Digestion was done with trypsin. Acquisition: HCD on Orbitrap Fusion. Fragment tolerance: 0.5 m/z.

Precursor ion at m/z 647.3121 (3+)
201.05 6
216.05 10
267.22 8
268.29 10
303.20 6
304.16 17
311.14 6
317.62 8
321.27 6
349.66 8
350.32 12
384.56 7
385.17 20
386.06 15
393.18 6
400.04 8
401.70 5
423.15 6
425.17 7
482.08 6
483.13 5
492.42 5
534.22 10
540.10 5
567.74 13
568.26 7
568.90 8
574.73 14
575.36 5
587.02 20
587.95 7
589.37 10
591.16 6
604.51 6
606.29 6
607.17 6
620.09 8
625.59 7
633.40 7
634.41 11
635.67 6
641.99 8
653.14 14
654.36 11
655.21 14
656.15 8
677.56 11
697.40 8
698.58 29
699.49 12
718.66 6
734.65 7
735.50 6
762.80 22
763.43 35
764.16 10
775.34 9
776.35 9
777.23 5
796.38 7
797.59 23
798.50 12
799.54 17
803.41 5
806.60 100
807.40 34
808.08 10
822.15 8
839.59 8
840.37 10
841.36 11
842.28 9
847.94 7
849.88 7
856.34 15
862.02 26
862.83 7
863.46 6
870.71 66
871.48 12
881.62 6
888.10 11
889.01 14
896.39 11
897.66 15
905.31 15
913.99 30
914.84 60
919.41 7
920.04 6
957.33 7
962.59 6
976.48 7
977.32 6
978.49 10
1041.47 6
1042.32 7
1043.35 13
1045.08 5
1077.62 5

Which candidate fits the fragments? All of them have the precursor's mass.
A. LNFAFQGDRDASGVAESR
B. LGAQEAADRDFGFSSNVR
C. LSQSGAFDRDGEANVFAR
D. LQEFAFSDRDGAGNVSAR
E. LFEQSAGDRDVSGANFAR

LSQSGAFDRDGEANVFAR, listed as C. Matched fragment ions of the b and y series: 4 for A, 4 for B, 20 for C, 6 for D and 8 for E.

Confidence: very strong, 99%
Matched peaks:
201.05 → b(2)
311.14 → b(3)-18
393.18 → y(3)
492.42 → y(4)
567.74 → y(10)(2+) or b(11)(2+)
589.37 → y(5)-17
606.29 → y(5)
677.56 → y(6)
762.80 → y(14)(2+)
806.60 → y(15)(2+) or y(7)
847.94 → b(16)(2+)
863.46 → y(8)
870.71 → y(16)(2+)
913.99 → y(17)(2+)
962.59 → b(9)
978.49 → y(9)
1077.62 → b(10)